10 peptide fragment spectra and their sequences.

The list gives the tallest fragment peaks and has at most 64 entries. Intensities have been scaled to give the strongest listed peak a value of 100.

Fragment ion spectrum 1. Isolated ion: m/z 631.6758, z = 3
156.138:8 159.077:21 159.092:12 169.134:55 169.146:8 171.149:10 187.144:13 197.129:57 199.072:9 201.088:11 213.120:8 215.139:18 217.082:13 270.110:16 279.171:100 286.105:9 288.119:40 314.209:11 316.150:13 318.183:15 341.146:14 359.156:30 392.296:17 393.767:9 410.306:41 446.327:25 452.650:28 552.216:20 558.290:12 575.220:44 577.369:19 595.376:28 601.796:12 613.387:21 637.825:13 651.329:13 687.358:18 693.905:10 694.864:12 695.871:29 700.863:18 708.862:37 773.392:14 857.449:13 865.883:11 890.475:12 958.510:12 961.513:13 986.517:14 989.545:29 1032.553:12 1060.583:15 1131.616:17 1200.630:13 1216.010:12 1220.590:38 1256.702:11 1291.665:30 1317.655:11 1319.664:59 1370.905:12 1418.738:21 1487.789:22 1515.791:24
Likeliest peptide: ASEAAKNGKFTDVVPVFL
Confidence: 99%
Modified residues: none
Bond coverage: 10 of 17
Residues the ladder does not order: A1-S2, A5-K6, N7-K9, F10-D12, F17-L18
Peak identities: 159.077: b2, 270.110: b3-H2O, 279.171: y2, 288.119: b3, 316.150: int. TDV, 341.146: b4-H2O, 359.156: b4, 558.290: b6, 601.796: b12-H2O++, 651.329: b13-H2O++, 700.863: b14-H2O++, 857.449: b9, 1220.590: b12, 1291.665: a13, 1319.664: b13, 1418.738: b14, 1487.789: a15, 1515.791: b15

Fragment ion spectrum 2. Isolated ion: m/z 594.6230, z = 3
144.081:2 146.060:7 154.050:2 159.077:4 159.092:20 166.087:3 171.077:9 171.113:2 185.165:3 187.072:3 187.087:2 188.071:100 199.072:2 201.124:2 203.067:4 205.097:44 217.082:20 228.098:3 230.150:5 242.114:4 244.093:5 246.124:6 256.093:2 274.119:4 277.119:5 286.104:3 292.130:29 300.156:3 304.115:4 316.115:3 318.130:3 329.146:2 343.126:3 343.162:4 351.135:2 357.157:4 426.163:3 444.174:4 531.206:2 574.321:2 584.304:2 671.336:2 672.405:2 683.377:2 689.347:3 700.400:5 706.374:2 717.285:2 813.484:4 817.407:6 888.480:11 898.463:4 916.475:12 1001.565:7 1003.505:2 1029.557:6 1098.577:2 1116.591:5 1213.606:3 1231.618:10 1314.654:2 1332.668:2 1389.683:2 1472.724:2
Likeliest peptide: SETKKDQVISDTGTSW
Confidence: 99%
Modified residues: none
Bond coverage: 13 of 15
Residues the ladder does not order: S1-E2
Peak identities: 159.077: int. TG, 159.092: Imm-W, 187.087: y1-H2O, 199.072: b2-H2O, 201.124: int. IS, 203.067: int. SD, 205.097: y1, 217.082: b2, 230.150: int. TK, 244.093: int. DQ, 274.119: y2-H2O, 286.104: int. SDT-H2O, 292.130: y2, 304.115: int. SDT, 318.130: b3, 343.162: int. DQV, 574.321: b5, 671.336: b6-H2O, 689.347: b6, 817.407: b7, 888.480: a8, 898.463: b8-H2O, 916.475: b8, 1001.565: a9, 1029.557: b9, 1098.577: b10-H2O, 1116.591: b10, 1213.606: b11-H2O, 1231.618: b11, 1314.654: b12-H2O, 1332.668: b12, 1389.683: b13, 1472.724: b14-H2O

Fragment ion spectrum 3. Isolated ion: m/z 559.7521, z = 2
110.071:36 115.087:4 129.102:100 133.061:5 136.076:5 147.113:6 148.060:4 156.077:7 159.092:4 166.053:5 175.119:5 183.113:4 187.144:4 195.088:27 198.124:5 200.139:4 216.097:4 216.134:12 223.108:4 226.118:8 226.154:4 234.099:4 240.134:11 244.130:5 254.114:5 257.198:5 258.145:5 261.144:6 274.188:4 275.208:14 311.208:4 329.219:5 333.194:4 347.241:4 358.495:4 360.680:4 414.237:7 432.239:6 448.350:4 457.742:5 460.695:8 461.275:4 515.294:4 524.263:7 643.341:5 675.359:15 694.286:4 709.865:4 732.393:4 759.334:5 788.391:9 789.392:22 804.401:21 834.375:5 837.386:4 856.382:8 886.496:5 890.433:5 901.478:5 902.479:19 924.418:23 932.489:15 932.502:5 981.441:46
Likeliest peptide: HGSGANRSEGF
Confidence: 90%
Modified residues: none
Bond coverage: 4 of 10
Residues the ladder does not order: G4-E9, G10-F11
Peak identities: 110.071: Imm-H, 195.088: b2, 216.097: int. SGA, 223.108: y2, 837.386: y8, 924.418: y9, 981.441: y10

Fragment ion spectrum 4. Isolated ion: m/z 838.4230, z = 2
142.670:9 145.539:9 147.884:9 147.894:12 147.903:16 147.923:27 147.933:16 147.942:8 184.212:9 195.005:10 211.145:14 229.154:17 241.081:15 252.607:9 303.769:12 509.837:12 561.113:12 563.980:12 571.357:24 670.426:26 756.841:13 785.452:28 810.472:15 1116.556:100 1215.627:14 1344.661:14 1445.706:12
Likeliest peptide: RLSTIVDESDVEEAL
Confidence: 90%
Modified residues: none
Bond coverage: 6 of 14
Residues the ladder does not order: R1-I5, E8-D10, E13-L15
Peak identities: 571.357: b5, 670.426: b6, 785.452: b7, 1116.556: b10, 1215.627: b11, 1344.661: b12

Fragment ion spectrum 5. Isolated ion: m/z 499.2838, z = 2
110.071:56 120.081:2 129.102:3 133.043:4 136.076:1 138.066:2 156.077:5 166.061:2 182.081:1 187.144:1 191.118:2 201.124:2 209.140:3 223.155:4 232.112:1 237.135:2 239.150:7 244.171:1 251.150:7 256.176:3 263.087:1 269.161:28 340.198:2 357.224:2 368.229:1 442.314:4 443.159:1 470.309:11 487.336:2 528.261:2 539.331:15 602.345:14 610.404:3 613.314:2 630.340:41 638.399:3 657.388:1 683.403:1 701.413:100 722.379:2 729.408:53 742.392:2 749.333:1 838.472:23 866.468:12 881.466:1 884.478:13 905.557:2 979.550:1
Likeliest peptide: VRTIC[Carbamidomethyl]VHL
Confidence: 99%
Modified residues: carbamidomethylation on C5
Bond coverage: 6 of 7
Residues the ladder does not order: V1-R2
Peak identities: 110.071: Imm-H, 133.043: Imm-C(cam), 209.140: int. VH-CO, 237.135: int. VH, 239.150: b2-NH3, 251.150: y2-H2O, 256.176: b2, 269.161: y2, 340.198: b3-NH3, 357.224: b3, 368.229: y3, 442.314: a4, 470.309: b4, 528.261: y4, 602.345: a5, 613.314: b5-NH3, 630.340: b5, 701.413: a6, 729.408: b6, 742.392: y6, 838.472: a7, 866.468: b7, 881.466: y7-NH3

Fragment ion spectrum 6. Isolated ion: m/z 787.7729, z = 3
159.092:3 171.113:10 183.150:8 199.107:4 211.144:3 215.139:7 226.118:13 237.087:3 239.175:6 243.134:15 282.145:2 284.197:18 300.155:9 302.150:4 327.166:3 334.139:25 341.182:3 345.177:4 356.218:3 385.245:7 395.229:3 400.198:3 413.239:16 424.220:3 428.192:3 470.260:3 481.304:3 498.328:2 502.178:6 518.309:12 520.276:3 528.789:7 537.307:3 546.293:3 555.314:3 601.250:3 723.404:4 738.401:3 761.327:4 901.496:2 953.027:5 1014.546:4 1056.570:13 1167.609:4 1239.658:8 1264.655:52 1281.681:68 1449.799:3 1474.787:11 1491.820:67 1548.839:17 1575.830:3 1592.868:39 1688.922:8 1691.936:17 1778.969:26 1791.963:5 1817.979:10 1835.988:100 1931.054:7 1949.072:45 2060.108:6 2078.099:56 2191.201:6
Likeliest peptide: GLIEIGSVTPIPQPGNNRPRVF
Confidence: 99%
Modified residues: none
Bond coverage: 11 of 21
Residues the ladder does not order: G1-L2, P10-I11, P12-Q13, P14-R18, P19-F22
Peak identities: 171.113: b2, 183.150: int. PI-CO, 199.107: int. TP, 211.144: int. PI, 215.139: int. IE-CO, 226.118: int. PQ, 243.134: int. IE, 282.145: int. EIG-H2O, 284.197: b3, 300.155: int. EIG, 345.177: int. GSVT, 356.218: int. LIE, 385.245: a4, 395.229: b4-H2O, 413.239: b4, 518.309: y4, 520.276: y9-NH3++, 528.789: y9++, 1056.570: y9, 1167.609: y10-NH3, 1264.655: y11-NH3, 1281.681: y11, 1474.787: y13-NH3, 1491.820: y13, 1575.830: y14-NH3, 1592.868: y14, 1691.936: y15, 1778.969: y16, 1817.979: y17-H2O, 1835.988: y17, 1931.054: y18-H2O, 1949.072: y18, 2060.108: y19-H2O, 2078.099: y19, 2191.201: y20

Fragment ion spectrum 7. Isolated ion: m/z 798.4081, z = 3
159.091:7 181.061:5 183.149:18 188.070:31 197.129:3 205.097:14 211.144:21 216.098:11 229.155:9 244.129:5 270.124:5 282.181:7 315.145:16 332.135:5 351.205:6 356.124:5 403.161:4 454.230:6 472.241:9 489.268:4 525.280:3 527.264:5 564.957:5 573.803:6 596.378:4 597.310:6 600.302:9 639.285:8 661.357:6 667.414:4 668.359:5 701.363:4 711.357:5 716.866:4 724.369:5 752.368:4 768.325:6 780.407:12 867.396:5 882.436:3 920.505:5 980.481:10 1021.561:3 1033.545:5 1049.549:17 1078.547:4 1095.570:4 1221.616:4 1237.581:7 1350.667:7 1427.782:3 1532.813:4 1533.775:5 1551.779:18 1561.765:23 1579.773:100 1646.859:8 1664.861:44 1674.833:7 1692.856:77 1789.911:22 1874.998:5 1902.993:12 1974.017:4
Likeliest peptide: [Acetyl]-ATKEQIVEHRESEIPIASQW
Confidence: 90%
Modified residues: acetylation on the N-terminus
Bond coverage: 9 of 19
Residues the ladder does not order: A1-E4, I6-H9, R10-E13, S18-Q19
Peak identities: 159.091: Imm-W, 183.149: int. IP-CO, 205.097: y1, 211.144: int. IP, 216.098: int. SQ, 282.181: int. PIA, 315.145: y2-H2O, 403.161: y3-NH3, 454.230: b4-H2O, 472.241: b4, 600.302: b5, 701.363: y6, 716.866: b12-H2O++, 1078.547: b9, 1551.779: a13, 1561.765: b13-H2O, 1579.773: b13, 1664.861: a14, 1674.833: b14-H2O, 1692.856: b14, 1789.911: b15, 1874.998: a16, 1902.993: b16, 1974.017: b17

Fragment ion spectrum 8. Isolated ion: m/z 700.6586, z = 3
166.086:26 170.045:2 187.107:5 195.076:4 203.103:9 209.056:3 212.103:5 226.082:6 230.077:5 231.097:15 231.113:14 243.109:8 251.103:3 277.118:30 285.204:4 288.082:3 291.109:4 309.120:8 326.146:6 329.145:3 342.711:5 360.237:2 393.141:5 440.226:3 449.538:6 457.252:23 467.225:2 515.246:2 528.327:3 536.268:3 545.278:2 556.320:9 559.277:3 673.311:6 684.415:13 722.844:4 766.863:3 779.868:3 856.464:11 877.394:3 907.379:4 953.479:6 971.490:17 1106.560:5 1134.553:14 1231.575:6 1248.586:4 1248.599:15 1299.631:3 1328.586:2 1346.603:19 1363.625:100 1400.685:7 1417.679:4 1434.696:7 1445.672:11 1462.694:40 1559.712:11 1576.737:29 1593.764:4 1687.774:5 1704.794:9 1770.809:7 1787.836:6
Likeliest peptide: KRGDVKGDDYNDVNQTEF
Confidence: 99%
Modified residues: none
Bond coverage: 13 of 17
Residues the ladder does not order: K1-R2, G3-D4, G7-D8, T16-E17
Peak identities: 166.086: y1, 203.103: int. TE-CO, 230.077: int. ND, 231.097: int. TE, 243.109: int. NQ, 277.118: y2-H2O, 285.204: b2, 288.082: int. GDD, 329.145: int. NDV, 342.711: b6++, 393.141: int. DYN, 440.226: b4-NH3, 457.252: b4, 528.327: a5, 556.320: b5, 673.311: b12-H2O++, 684.415: b6, 722.844: b13-H2O++, 779.868: b14-H2O++, 856.464: b8, 953.479: b9-H2O, 971.490: b9, 1106.560: a10, 1134.553: b10, 1231.575: b11-NH3, 1248.599: b11, 1346.603: b12-NH3, 1363.625: b12, 1434.696: a13, 1445.672: b13-NH3, 1462.694: b13, 1559.712: b14-NH3, 1576.737: b14, 1687.774: b15-NH3, 1704.794: b15, 1787.836: b16-H2O

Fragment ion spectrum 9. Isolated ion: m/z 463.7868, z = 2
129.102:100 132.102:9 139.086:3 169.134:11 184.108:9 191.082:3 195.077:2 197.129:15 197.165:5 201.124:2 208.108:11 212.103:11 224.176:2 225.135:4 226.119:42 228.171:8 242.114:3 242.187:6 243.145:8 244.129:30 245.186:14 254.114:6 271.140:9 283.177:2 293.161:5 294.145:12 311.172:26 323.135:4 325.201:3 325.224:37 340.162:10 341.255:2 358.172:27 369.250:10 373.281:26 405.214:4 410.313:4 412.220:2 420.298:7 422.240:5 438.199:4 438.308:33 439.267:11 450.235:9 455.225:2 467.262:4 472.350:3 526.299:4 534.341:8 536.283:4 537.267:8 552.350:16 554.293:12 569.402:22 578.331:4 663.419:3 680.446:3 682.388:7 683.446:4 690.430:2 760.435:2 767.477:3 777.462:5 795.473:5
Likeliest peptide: DKNPVKIL
Confidence: 99%
Modified residues: none
Bond coverage: 6 of 7
Residues the ladder does not order: D1-K2
Peak identities: 132.102: y1, 226.119: b2-H2O, 244.129: b2, 245.186: y2, 311.172: int. NPV, 325.224: int. PVK, 340.162: b3-H2O, 341.255: int. VKI, 358.172: b3, 373.281: y3, 438.199: b4-NH3, 438.308: int. PVKI, 439.267: int. KNPV, 455.225: b4, 472.350: y4, 526.299: a5, 536.283: b5-H2O, 537.267: b5-NH3, 554.293: b5, 569.402: y5, 682.388: b6, 683.446: y6, 767.477: a7, 777.462: b7-H2O, 795.473: b7

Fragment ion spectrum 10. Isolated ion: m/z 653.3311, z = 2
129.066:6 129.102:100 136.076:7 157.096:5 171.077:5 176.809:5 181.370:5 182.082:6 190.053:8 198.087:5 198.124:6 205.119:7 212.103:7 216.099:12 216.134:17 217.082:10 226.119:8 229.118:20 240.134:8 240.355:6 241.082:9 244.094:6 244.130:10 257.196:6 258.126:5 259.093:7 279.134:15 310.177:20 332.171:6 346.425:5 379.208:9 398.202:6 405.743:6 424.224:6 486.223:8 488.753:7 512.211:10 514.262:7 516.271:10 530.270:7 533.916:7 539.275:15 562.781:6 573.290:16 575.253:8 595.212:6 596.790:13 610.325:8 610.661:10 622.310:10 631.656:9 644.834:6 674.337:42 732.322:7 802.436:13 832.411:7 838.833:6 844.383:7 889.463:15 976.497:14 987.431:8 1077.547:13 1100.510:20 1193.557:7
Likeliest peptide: IDTSSKTGHGRF
Confidence: 99%
Modified residues: none
Bond coverage: 9 of 11
Residues the ladder does not order: G10-F12
Peak identities: 229.118: b2, 379.208: y3, 486.223: b5-H2O, 488.753: y9++, 516.271: y4, 530.270: y10-H2O++, 539.275: y10++, 573.290: y5, 596.790: y11++, 674.337: y6, 802.436: y7, 889.463: y8, 976.497: y9, 1077.547: y10

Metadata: Sample organism: Caenorhabditis elegans. Proteolytic enzyme: chymotrypsin.